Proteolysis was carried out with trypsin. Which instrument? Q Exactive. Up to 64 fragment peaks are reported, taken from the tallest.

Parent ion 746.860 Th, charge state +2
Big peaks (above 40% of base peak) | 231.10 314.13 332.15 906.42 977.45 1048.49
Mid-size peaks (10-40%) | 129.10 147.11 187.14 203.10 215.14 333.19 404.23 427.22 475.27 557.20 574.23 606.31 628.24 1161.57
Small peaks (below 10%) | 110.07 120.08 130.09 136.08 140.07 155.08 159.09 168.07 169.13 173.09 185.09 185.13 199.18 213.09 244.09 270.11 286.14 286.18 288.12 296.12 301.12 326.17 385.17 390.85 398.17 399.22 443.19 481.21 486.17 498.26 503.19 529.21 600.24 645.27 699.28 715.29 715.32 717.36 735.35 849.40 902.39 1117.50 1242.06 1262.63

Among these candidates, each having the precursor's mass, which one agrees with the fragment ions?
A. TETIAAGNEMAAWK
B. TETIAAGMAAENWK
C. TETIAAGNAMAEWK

Option A, TETIAAGNEMAAWK.

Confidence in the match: 99%
Fragment matches: y10 (1048.49) | y9 (977.45) | b2 (231.10) | y8 (906.42) | b3-H2O (314.13) | b3 (332.15) | a2 (203.10) | int. TI-CO (187.14) | y4 (475.27) | y11 (1161.57) | y3 (404.23) | y2 (333.19) | y5 (606.31) | y1 (147.11) | int. TI (215.14) | b4-H2O (427.22) | y1-H2O (129.10) | y12 (1262.63) | y6 (735.35) | b2-H2O (213.09) | int. TIA (286.18) | y1-NH3 (130.09) | y7 (849.40) | immonium W (159.09) | int. GNE (301.12) | int. IA (185.13) | b5-H2O (498.26) | int. NE (244.09)